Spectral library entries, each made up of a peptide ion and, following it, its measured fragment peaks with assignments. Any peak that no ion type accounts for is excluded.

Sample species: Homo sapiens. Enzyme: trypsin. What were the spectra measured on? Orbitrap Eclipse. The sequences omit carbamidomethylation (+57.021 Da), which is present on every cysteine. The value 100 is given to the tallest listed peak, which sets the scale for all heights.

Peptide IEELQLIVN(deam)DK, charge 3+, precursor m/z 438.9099
(199.180,6) internal LI-28
(215.139,14) a(2)
(225.123,8) b(2)-18
(227.175,5) internal LI
(238.621,4) y(4)(2+)
(242.150,10) internal LQ
(243.134,27) b(2)
(259.092,8) internal EE
(262.140,60) y(2)
(295.163,4) y(5)(2+)
(330.129,8) internal VN(deam)D
(353.182,10) internal ELQ-18
(354.166,7) b(3)-18
(355.234,5) internal LQL
(359.156,4) y(3)-18
(360.140,4) y(3)-17
(371.192,9) internal ELQ
(372.177,45) b(3)
(377.167,65) y(3)
(457.266,6) a(4)
(458.225,9) y(4)-18
(467.250,4) b(4)-18
(476.235,100) y(4)
(484.277,5) internal ELQL
(485.261,24) b(4)
(500.235,8) internal EELQ
(589.319,38) y(5)
(595.308,6) b(5)-18
(596.292,7) b(5)-17
(613.319,34) b(5)
(698.408,4) a(6)
(702.403,21) y(6)
(726.403,25) b(6)
Certainty: 0.99

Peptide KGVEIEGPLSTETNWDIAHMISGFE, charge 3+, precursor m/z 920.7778
(159.091,6) immonium W
(177.102,12) internal GF-28
(205.097,10) internal GF
(292.129,19) internal SGF
(295.128,39) y(2)
(352.150,14) y(3)
(439.182,57) y(4)
(527.318,9) b(5)
(611.818,7) b(12)-18(2+)
(656.360,12) b(6)
(713.382,11) b(7)
(820.364,9) y(7)
(821.408,12) b(15)(2+)
(878.922,7) b(16)(2+)
(891.401,12) y(8)
(914.771,7) prec-18(3+)
(923.518,18) b(9)
(1004.485,6) y(9)
(1010.550,8) b(10)
(1039.510,19) b(19)(2+)
(1105.030,33) b(20)(2+)
(1119.510,16) y(10)
(1153.067,8) b(21)-17(2+)
(1161.573,96) b(21)(2+)
(1196.083,8) b(22)-18(2+)
(1196.583,16) b(22)-17(2+)
(1205.089,35) b(22)(2+)
(1224.594,13) b(23)-18(2+)
(1233.599,54) b(23)(2+)
(1234.101,100) b(23)(2+)+i
(1240.639,11) b(12)
(1305.590,10) y(11)
(1307.133,19) b(24)(2+)
(1307.634,37) b(24)(2+)+i
(1455.729,7) b(14)
(1520.679,7) y(13)
Certainty: 0.99

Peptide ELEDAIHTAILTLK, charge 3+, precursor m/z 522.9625
(215.139,31) a(2)
(225.123,30) b(2)-18
(227.066,4) internal ED-18
(243.134,8) b(2)
(245.077,8) internal ED
(251.150,4) internal IH
(260.197,7) y(2)
(316.114,9) internal EDA
(354.166,11) b(3)-18
(361.245,10) y(3)
(437.214,4) internal DAIH
(439.776,16) y(8)-18(2+)
(442.254,4) y(12)(3+)
(448.782,44) y(8)(2+)
(469.193,13) b(4)-18
(474.328,15) y(4)
(496.318,9) y(9)-18(2+)
(505.324,24) y(9)(2+)
(516.960,3) prec-18(3+)
(531.837,6) y(10)-18(2+)
(540.230,4) b(5)-18
(540.842,43) y(10)(2+)
(587.413,10) y(5)
(589.350,13) y(11)-18(2+)
(598.356,96) y(11)(2+)
(653.872,77) y(12)-18(2+)
(658.450,9) y(6)
(662.877,100) y(12)(2+)
(719.419,7) y(13)(2+)
(759.497,27) y(7)
(878.545,3) y(8)-18
(896.555,26) y(8)
(962.457,3) b(9)-18
Certainty: 0.99

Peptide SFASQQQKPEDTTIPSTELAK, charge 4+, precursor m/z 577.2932
(166.123,2) y(3)(2+)
(185.092,2) internal PS
(207.113,19) a(2)
(235.108,12) b(2)
(306.145,6) b(3)
(331.234,2) y(3)
(342.129,4) internal PED
(344.181,2) internal TEL
(373.208,60) y(7)(2+)
(393.177,2) b(4)
(415.182,4) internal PSTE
(429.750,2) y(8)(2+)
(521.235,2) b(5)
(528.266,4) internal PSTEL
(561.324,4) y(5)
(599.304,3) internal PSTELA
(623.788,3) b(11)(2+)
(648.356,10) y(6)
(649.294,2) b(6)
(665.307,6) b(12)-18(2+)
(674.312,4) b(12)(2+)
(715.830,21) b(13)-18(2+)
(724.836,7) b(13)(2+)
(727.398,4) y(7)-18
(745.408,100) y(7)
(772.373,2) b(14)-18(2+)
(777.352,4) b(7)
(858.492,2) y(8)
(905.446,4) b(8)
Certainty: 0.99